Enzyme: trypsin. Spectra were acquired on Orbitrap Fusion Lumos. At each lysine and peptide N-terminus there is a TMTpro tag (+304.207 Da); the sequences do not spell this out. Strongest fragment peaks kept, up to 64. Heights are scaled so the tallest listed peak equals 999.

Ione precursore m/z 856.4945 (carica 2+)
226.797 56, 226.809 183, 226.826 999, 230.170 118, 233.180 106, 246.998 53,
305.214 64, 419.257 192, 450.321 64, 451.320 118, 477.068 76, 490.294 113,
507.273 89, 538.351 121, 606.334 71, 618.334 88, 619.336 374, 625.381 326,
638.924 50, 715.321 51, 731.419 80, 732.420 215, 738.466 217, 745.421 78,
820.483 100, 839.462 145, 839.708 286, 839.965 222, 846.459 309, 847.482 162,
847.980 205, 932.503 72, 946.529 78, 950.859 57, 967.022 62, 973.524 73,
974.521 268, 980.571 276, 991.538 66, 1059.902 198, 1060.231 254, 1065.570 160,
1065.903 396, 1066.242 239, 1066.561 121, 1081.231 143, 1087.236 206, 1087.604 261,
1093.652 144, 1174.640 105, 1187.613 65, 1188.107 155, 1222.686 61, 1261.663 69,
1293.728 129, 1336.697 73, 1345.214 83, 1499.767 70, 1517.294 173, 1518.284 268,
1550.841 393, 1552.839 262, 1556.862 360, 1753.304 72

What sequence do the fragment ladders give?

The precursor ion (m/z 856.4945, charge 2+) has a neutral mass of 1710.974 Da.

y ladder from the C-terminus, baseline water + proton = 19.018:
y1 451.320: +432.302 = K(+304.21)
y2 538.351: +87.031 = S
y3 625.381: +87.030 = S
y4 738.466: +113.085 = L/I
y6 980.571: +242.105 = perhaps N + Q (order unknown)
y7 1093.652: +113.081 = L/I
y8 1222.686: +129.034 = E
y9 1293.728: +71.042 = A
Final y -> MH+: 418.25 = N with the terminal +304.21

b ladder, read from the N-terminal end, beginning with a proton (1.007):
b1 419.257: +418.250 = N with the terminal +304.21
b2 490.294: +71.037 = A
b3 619.336: +129.042 = E
b4 732.420: +113.084 = L/I
b5 846.459: +114.039 = N
b6 974.521: +128.062 = Q
b7 1087.604: +113.083 = L/I
b8 1174.640: +87.036 = S
b9 1261.663: +87.023 = S
Remaining mass between the last b ion and MH+ - H2O: 432.31 = K(+304.21)

matched_peptide = NAEINQLSSK; calculated_mass = 1710.976 Da. The ladders do not distinguish L from I.

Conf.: 0.99
Labelled peaks: 619.336 b3, 625.381 y3, 846.459 b5, 980.571 y6, 974.521 b6, 1087.604 b7, 738.466 y4, 732.420 b4, 847.980 precursor-NH3 2+, 419.257 b1, 847.482 precursor-H2O 2+, 1093.652 y7, 1293.728 y9, 538.351 y2, 451.320 y1, 490.294 b2, 1174.640 b8, 946.529 a6, 1261.663 b9, 305.214 tag ion, 1222.686 y8